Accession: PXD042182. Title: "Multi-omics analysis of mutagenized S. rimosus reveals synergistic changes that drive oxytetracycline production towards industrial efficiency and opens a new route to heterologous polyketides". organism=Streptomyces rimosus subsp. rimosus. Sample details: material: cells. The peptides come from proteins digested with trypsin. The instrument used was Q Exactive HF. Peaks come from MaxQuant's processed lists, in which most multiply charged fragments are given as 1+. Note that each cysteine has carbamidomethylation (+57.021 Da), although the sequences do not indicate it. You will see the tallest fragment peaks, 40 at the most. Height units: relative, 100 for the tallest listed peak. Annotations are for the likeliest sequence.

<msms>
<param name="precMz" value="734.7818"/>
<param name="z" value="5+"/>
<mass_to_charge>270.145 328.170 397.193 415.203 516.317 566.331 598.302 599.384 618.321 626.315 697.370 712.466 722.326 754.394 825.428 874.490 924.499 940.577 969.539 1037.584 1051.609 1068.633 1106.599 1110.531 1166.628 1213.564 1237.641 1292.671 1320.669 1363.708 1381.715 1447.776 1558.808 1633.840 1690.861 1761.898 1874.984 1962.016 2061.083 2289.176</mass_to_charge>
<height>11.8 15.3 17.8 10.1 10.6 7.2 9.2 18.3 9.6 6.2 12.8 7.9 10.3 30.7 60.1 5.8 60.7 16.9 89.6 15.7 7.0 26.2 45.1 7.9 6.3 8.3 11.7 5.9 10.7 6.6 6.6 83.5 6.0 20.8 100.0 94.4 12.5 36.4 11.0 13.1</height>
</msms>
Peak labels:
516.317  y4
969.539  y8
1106.599  y9 +H
1237.641  y10 +M
1447.776  y12 +PL
1633.840  y14 +GE
1690.861  y15 +G
1761.898  y16 +A
1874.984  y17 +I
1962.016  y18 +S
2061.083  y19 +V
2289.176  y21 +PM
328.170  b3 +MPV
598.302  b6 +AQA
697.370  b7 +V
754.394  b8 +G
825.428  b9 +A
924.499  b10 +V
1037.584  b11 +L
1166.628  b12 +E
1381.715  b15 +SGA
1558.808  y13-H2O
1292.671  b14-H2O
1363.708  b15-H2O
415.203  int(PMVS)
566.331  int(PVAQAV)
Shortlist: {"MPVAQAVGAVLESGAPMVSIAGGEPLMHPQIDEIVR": "99%"}
Modifications: none
Formula: C160H265N43O49S3
Calculated monoisotopic mass: 3668.8728 Da
Bond coverage: 20 of 35
From protein: Cyclic pyranopterin monophosphate synthase 1 (moaA1, A0ABY3YUF3)
Location: 59-94
Neutral mass: 3668.873 Da
Residues whose order the peaks leave open: M1-V3, A4-A6, S13-A15, P16-M17, G23-E24, P25-L26, P29-D32, E33-R36